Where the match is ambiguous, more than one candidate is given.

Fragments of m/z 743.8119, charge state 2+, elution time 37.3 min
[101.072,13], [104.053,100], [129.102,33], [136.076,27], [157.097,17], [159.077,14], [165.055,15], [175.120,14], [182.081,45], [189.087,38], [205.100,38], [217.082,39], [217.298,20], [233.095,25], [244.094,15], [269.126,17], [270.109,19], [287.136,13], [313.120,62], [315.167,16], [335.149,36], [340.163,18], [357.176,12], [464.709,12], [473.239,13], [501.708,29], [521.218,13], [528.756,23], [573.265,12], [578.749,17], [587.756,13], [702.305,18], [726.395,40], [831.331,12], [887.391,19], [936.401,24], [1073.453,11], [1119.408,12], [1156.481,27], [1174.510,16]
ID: SENKNEGQDATMY
Confidence: 99%
PTMs: none
Calculated monoisotopic mass: 1485.6042 Da
Mass error: +3.4 ppm
From protein: Neuroplastin (NPTN, Q9Y639)
Cleavage: one end was not made by the enzyme
Annotated peaks:
- 101.072: Q immonium
- 104.053: M immonium
- 136.076: Y immonium
- 182.081: y1+
- 189.087: a2+
- 205.100: internal TM-CO
- 217.082: b2+
- 233.095: internal TM
- 244.094: internal EN
- 313.120: y2+
- 501.708: b9++
- 573.265: b5+
- 578.749: y10++
- 587.756: b11++
- 702.305: b6+
- 887.391: b8+
- 1073.453: b10+
- 1156.481: y10+
- 1174.510: b11+

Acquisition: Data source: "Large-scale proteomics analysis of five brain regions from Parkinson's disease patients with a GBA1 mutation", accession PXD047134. The sample was sourced from Homo sapiens. Experimental condition: material: brain tissue; clinical group: idiopathic Parkinson's disease. enzyme=trypsin. Peptides were fragmented with HCD and the spectra were recorded on Q Exactive HF.